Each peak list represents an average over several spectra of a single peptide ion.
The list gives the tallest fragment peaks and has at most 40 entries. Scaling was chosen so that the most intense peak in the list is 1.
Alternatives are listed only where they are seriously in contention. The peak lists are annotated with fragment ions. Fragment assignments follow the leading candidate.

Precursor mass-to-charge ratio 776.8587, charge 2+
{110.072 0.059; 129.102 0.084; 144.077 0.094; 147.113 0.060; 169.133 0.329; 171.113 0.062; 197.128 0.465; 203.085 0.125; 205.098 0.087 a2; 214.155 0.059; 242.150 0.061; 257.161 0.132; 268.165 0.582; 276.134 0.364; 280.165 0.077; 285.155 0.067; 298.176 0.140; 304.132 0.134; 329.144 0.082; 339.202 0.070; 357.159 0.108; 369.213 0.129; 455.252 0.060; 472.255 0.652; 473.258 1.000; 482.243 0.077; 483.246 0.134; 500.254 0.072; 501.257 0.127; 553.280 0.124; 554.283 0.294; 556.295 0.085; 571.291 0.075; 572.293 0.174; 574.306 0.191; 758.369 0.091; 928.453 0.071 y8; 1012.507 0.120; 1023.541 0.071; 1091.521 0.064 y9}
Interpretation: MTTQYGFFIDSSR, uncertain

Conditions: Organism(s): Escherichia coli. Ion dissociation was performed by HCD.